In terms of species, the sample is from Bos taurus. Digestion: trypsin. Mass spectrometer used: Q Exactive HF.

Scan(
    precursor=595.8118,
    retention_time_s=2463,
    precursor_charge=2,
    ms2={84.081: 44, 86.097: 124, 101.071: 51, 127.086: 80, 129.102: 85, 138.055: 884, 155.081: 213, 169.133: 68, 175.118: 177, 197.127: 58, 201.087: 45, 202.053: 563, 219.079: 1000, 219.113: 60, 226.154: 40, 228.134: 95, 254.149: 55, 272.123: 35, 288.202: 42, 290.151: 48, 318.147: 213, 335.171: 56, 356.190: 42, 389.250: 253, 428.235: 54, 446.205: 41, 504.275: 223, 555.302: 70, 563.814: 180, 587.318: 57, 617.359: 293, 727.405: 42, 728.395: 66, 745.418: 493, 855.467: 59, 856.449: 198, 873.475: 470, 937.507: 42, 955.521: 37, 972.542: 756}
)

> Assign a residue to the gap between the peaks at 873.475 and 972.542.
The peaks are 99.067 apart, matching valine (V) with residue mass 99.068.

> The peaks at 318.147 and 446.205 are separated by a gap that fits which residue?
The observed gap, 128.058, agrees with the residue mass of glutamine (Q), 128.059.

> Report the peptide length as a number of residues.
10 residues long.

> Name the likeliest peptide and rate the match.
AM[+15.9949]VQQLDTLR, 99%

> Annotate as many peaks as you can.
219.079 b2, 972.542 y8, 745.418 y6, 873.475 y7, 617.359 y5, 389.250 y3, 504.275 y4, 155.081 b2-64, 318.147 b3, 856.449 y7-17, 563.814 prec-64(2+), 175.118 y1, 86.097 Imm-L/I, 228.134 int(VQ), 728.395 y6-17, 855.467 y7-18, 254.149 b3-64, 428.235 y7-18(2+), 101.071 Imm-Q, 290.151 a3, 288.202 y2, 356.190 int(VQQ), 727.405 y6-18, 446.205 b4, 955.521 y8-17

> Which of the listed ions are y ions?
y1, y2, y3, y4, y5, y6, y7 and y8.

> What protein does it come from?
Apolipoprotein A-IV (APOA4, Q32PJ2), residues 317 to 326.

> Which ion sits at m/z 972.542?
The signal at m/z 972.542 is annotated y8: the last 8 residues (VQQLDTLR), charge 1+.

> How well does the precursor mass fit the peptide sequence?
We calculate m/z 595.8135, so the error is -2.9 ppm.